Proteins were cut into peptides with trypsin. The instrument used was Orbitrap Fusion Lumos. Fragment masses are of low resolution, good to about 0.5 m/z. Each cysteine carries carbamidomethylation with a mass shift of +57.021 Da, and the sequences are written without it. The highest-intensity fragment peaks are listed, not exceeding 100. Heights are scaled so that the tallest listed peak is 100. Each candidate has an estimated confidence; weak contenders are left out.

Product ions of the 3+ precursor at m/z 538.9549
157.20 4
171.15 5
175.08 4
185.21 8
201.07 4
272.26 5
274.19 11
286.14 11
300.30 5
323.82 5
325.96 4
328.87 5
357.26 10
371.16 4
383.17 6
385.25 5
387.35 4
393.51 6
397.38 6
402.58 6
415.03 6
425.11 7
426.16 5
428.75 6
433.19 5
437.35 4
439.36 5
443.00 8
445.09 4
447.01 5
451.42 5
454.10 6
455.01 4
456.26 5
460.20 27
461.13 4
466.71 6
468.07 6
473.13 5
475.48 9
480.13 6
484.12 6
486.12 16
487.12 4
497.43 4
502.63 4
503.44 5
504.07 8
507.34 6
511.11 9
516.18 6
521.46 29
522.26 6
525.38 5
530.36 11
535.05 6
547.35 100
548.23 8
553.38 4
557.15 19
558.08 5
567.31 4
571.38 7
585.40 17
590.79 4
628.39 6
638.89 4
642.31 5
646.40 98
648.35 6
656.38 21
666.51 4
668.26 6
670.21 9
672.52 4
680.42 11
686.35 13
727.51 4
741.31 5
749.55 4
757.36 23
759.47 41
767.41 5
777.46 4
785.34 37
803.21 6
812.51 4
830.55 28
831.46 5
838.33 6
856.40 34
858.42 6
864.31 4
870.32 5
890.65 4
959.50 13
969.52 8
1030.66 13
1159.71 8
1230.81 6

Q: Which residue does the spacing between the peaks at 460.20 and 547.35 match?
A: With a residue mass of 87.03, serine (S) matches the gap of 87.15.

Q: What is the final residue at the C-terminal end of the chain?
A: R, that is, arginine.

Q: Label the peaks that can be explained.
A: 175.08 y1 +R | 274.19 y2 +V | 460.20 y3 +W | 547.35 y4 +S | 646.40 y5 +V | 759.47 y6 +L | 830.55 y7 +A | 959.50 y8 +E | 1030.66 y9 +A | 1159.71 y10 +E | 171.15 b2 +VA | 286.14 b3 +D | 385.25 b4 +V | 456.26 b5 +A | 585.40 b6 +E | 656.38 b7 +A | 785.34 b8 +E | 856.40 b9 +A | 428.75 b9(2+) | 969.52 b10 +L | 530.36 y4-NH3 | 567.31 b6-H2O | 767.41 b8-H2O | 357.26 a4 | 757.36 a8 | 461.13 y3 iso1 | 548.23 y4 iso1 | 831.46 y7 iso1

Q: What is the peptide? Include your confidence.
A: VADVAEAEALVSWVR (99%)